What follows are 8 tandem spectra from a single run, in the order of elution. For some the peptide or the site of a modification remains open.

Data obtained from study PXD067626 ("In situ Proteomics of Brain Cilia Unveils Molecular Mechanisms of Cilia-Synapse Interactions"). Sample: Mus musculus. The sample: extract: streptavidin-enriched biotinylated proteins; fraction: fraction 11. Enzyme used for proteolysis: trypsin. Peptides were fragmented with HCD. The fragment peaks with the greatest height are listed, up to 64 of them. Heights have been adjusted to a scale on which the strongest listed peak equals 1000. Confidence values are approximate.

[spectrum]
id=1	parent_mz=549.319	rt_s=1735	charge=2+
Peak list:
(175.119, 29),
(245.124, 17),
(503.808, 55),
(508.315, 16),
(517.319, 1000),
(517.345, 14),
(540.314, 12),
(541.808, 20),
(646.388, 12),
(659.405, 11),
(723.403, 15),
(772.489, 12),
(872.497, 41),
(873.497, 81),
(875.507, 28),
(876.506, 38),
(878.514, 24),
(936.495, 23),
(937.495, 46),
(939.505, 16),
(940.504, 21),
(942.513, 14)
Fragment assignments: {"y1": 175.119, "y6": 646.388, "b4": 723.403, "y2-17": 245.124, "b4-64": 659.405, "b5-64": 772.489, "prec-64^2+": 517.319, "prec-18^2+": 540.314}
Leading candidate: (+304.21)-M(+15.99)GTLLSR (prob. 80%)

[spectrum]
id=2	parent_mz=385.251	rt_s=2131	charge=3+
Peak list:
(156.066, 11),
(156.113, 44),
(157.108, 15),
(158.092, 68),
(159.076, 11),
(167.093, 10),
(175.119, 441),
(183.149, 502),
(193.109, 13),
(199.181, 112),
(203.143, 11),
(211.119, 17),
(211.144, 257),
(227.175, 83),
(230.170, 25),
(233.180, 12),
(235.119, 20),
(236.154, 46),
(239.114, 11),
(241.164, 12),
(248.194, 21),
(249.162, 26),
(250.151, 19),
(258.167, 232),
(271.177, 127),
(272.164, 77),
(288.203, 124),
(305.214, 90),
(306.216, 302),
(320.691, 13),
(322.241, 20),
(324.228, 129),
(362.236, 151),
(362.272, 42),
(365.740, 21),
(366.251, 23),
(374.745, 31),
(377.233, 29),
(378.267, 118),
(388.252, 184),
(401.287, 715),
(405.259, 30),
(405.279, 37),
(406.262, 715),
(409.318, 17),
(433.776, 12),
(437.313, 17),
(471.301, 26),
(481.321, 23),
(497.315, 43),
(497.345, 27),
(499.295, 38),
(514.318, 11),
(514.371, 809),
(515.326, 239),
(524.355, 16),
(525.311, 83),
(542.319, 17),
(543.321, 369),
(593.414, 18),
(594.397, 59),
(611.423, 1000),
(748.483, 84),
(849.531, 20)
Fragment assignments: {"y1": 175.119, "y2": 288.203, "y3": 401.287, "y4": 514.371, "y5": 611.423, "y5^2+": 306.216, "y6": 748.483, "y6^2+": 374.745, "b1": 406.262, "b2": 543.321, "b2^2+": 272.164, "b3^2+": 320.691, "b4^2+": 377.233, "b5^2+": 433.776, "y1-18": 157.108, "y1-17": 158.092, "y2-17": 271.177, "y4-17": 497.345, "y5-17": 594.397, "b2-18": 525.311, "a1": 378.267, "a2": 515.326, "internal PL-28": 183.149, "internal LL-28": 199.181, "internal PL": 211.144, "internal LL": 227.175, "internal HP": 235.119, "internal PLL": 324.228, "internal PLLI": 437.313, "whole tag": 305.214}
Leading candidate: (+304.21)-THPLLIR (prob. 85%) / (+304.21)-THPLLLR (prob. 15%)
PTMs: a TMTpro tag on the N-terminus; Molecular formula: C47[13C]7H93N13[15N]2O12; Calculated mass: 1152.7304 Da; Explained intensity: 84%

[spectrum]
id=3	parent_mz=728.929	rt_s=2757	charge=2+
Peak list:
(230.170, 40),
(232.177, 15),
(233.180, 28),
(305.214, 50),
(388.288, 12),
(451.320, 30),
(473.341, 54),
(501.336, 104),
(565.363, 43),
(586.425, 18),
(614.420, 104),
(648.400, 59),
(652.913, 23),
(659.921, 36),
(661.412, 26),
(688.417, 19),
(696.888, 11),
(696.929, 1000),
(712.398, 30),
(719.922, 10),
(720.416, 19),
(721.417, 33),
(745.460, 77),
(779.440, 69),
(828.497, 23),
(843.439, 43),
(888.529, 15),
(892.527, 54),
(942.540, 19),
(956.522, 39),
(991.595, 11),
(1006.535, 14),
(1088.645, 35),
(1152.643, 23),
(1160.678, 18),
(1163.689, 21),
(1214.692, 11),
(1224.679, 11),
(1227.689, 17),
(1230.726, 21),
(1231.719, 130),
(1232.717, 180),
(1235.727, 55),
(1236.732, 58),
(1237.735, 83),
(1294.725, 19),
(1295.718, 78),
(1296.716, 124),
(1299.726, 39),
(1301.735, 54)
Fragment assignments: {"y1": 451.320, "y2": 565.363, "y3": 712.398, "y4": 843.439, "y5": 956.522, "b2": 501.336, "b3": 614.420, "b4": 745.460, "b6": 1006.535, "y3-64": 648.400, "y4-64": 779.440, "y5-64": 892.527, "y6-64": 991.595, "b5-64": 828.497, "b6-64": 942.540, "a2": 473.341, "a3": 586.425, "prec-64^2+": 696.929, "prec-18^2+": 719.922, "prec-17^2+": 720.416, "whole tag": 305.214}
Leading candidate: (+304.21)-PVLMM(+15.99)NK(+304.21) (prob. 99%)
PTMs: a TMTpro tag on the N-terminus, oxidation on M5 and a TMTpro tag on K7; Molecular formula: C52[13C]14H115N11[15N]4O16S2; Calculated mass: 1455.8439 Da; Explained intensity: 60%; Source protein: Elongation factor 2 (Eef2, P58252)

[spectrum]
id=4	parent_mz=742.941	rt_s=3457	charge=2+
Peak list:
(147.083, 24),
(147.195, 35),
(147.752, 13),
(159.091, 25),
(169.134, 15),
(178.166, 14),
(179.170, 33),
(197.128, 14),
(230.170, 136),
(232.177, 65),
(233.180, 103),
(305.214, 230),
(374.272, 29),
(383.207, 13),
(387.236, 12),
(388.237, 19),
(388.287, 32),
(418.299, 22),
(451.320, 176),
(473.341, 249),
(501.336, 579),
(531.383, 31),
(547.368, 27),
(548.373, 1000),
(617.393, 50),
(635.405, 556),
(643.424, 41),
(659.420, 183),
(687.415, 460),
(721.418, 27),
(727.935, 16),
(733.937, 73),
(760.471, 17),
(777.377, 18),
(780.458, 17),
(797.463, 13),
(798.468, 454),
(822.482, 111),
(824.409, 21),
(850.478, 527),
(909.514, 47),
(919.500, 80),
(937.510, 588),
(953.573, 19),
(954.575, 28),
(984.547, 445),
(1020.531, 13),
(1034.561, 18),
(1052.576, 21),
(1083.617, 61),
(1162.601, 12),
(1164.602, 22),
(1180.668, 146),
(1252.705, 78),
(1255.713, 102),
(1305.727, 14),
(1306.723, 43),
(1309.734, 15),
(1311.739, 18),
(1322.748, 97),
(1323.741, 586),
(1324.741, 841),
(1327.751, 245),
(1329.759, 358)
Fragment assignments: {"y1": 451.320, "y2": 548.373, "y3": 635.405, "y4": 798.468, "y5": 984.547, "y6": 1083.617, "b2": 501.336, "b3": 687.415, "b4": 850.478, "b5": 937.510, "b6": 1034.561, "y3-18": 617.393, "y4-18": 780.458, "b5-18": 919.500, "a1": 374.272, "a2": 473.341, "a3": 659.420, "a4": 822.482, "a5": 909.514, "prec-18^2+": 733.937, "W immonium": 159.091, "whole tag": 305.214}
Leading candidate: (+304.21)-PVWYSPK(+304.21) (prob. 99%)
PTMs: a TMTpro tag on the N-terminus and a TMTpro tag on K7; Molecular formula: C60[13C]14H111N11[15N]4O16; Calculated mass: 1483.8684 Da; Explained intensity: 64%; Source protein: Bifunctional glutamate/proline--tRNA ligase (Eprs1, Q8CGC7)

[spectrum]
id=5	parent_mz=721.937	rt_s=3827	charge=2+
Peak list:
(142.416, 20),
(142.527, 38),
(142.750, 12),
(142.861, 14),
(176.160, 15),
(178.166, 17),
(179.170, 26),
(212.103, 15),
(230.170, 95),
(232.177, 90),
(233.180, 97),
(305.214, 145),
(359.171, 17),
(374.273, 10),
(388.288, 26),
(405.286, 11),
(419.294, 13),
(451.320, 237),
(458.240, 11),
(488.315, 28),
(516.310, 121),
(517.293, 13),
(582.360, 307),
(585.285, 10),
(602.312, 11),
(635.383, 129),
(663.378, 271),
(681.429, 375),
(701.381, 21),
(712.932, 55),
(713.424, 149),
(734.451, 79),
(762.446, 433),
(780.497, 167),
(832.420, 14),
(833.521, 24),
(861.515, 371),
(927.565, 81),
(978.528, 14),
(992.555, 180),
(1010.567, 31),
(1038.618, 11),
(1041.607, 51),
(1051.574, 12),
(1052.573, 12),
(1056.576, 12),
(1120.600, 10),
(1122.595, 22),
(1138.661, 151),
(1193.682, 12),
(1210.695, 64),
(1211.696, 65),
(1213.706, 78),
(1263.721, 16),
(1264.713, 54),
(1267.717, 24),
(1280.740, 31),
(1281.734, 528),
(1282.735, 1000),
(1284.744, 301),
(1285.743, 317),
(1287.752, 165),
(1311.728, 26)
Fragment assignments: {"y1": 451.320, "y2": 582.360, "y3": 681.429, "y4": 780.497, "y5": 927.565, "y6": 1041.607, "b2": 516.310, "b3": 663.378, "b4": 762.446, "b5": 861.515, "b6": 992.555, "a1": 374.273, "a2": 488.315, "a3": 635.383, "a4": 734.451, "a5": 833.521, "prec-18^2+": 712.932, "prec-17^2+": 713.424, "whole tag": 305.214}
Leading candidate: (+304.21)-PNFVVMK(+304.21) (prob. 99%)
PTMs: a TMTpro tag on the N-terminus and a TMTpro tag on K7; Molecular formula: C55[13C]14H113N11[15N]4O15S; Calculated mass: 1441.8612 Da; Explained intensity: 48%; Source protein: N-alpha-acetyltransferase 35, NatC auxiliary subunit (Naa35, Q6PHQ8)

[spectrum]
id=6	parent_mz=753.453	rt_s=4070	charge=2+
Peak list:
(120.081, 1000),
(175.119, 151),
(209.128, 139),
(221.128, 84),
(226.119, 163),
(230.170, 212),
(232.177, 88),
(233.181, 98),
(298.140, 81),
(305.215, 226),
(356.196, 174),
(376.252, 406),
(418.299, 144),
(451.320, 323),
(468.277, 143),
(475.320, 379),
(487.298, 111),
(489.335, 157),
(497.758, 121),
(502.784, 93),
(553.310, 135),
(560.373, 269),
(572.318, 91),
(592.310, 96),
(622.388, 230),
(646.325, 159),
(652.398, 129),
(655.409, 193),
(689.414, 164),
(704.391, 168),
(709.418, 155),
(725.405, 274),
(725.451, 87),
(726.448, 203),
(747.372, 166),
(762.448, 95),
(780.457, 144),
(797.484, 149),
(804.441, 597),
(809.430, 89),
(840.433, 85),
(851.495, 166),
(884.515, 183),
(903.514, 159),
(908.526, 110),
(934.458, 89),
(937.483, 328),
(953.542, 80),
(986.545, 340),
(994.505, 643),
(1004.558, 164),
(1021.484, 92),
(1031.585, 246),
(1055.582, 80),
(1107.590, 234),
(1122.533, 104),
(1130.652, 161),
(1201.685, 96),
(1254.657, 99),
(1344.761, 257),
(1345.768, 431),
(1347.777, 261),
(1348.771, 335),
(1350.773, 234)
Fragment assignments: {"y1": 451.320, "y3": 655.409, "y4": 726.448, "y5": 797.484, "y6": 884.515, "y7": 1031.585, "y8": 1130.652, "b1": 376.252, "b2": 475.320, "b3": 622.388, "b4": 709.418, "b5": 780.457, "b6": 851.495, "b8": 1055.582, "b5-18": 762.448, "F immonium": 120.081, "whole tag": 305.215}
Leading candidate: (+304.21)-AVFSAAGFK(+304.21) (prob. 99%)
PTMs: a TMTpro tag on the N-terminus and a TMTpro tag on K9; Molecular formula: C59[13C]14H114N12[15N]4O17; Calculated mass: 1504.8899 Da; Explained intensity: 34%; Source protein: Aspartate aminotransferase, cytoplasmic (Got1, P05201)

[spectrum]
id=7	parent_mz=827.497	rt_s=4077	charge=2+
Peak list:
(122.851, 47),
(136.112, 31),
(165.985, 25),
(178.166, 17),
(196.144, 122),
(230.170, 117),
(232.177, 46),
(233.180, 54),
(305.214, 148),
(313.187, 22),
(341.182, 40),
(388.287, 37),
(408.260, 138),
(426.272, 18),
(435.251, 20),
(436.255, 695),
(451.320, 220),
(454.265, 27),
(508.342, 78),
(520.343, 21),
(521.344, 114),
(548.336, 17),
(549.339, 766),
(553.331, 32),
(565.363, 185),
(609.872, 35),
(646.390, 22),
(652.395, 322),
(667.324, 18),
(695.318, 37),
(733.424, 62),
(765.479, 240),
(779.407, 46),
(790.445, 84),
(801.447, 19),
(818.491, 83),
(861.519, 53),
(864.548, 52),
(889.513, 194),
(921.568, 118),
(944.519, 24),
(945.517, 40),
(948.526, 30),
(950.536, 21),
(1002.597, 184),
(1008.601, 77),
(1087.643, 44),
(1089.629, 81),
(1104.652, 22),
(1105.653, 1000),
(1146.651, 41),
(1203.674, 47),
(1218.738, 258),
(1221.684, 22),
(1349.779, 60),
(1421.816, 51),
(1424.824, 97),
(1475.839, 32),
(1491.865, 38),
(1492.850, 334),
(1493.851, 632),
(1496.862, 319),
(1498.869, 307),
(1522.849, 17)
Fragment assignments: {"y1": 451.320, "y2": 508.342, "y3": 565.363, "y4": 652.395, "y5": 765.479, "y6": 864.548, "y7": 921.568, "y8": 1008.601, "y9": 1105.653, "y9^2+": 553.331, "y10": 1218.738, "y10^2+": 609.872, "b1": 436.255, "b2": 549.339, "b3": 646.390, "b4": 733.424, "b5": 790.445, "b6": 889.513, "b7": 1002.597, "b8": 1089.629, "b9": 1146.651, "b10": 1203.674, "y3-17": 548.336, "y9-18": 1087.643, "a1": 408.260, "a2": 521.344, "a6": 861.519, "prec-18^2+": 818.491, "internal PSGV": 341.182, "internal PSGVL": 454.265, "whole tag": 305.214}
Leading candidate: (+304.21)-MLPSGVLSGGK(+304.21) (prob. 99%)
PTMs: a TMTpro tag on the N-terminus and a TMTpro tag on K11; Molecular formula: C61[13C]14H130N14[15N]4O20S; Calculated mass: 1652.9781 Da; Explained intensity: 67%; Source protein: Protein phosphatase 3 catalytic subunit alpha (Ppp3ca, P63328)

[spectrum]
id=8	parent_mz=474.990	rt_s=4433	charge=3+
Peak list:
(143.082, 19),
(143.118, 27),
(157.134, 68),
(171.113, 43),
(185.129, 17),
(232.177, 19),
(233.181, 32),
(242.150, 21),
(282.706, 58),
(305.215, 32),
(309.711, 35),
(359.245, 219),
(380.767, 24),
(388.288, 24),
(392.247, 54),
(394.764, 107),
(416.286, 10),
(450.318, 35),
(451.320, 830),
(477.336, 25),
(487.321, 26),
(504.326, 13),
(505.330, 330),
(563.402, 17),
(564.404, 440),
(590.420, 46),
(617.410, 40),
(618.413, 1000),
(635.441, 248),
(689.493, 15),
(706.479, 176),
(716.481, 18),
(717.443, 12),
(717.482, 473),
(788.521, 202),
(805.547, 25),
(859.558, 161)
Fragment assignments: {"y1": 451.320, "y2": 564.404, "y2^2+": 282.706, "y3": 635.441, "y4": 706.479, "y5": 805.547, "b1": 392.247, "b2": 505.330, "b3": 618.413, "b4": 717.482, "b5": 788.521, "b6": 859.558, "y3-17^2+": 309.711, "y5-17^2+": 394.764, "b2-18": 487.321, "a2": 477.336, "a3": 590.420, "a4": 689.493, "internal AA": 143.082, "internal VA-28": 143.118, "internal AL-28": 157.134, "internal VA": 171.113, "internal AL": 185.129, "internal VAA": 242.150, "whole tag": 305.215}
Leading candidate: (+304.21)-SLIVAALK(+304.21) (prob. 99%)
PTMs: a TMTpro tag on the N-terminus and a TMTpro tag on K8; Molecular formula: C54[13C]14H121N11[15N]4O16; Calculated mass: 1421.9467 Da; Explained intensity: 91%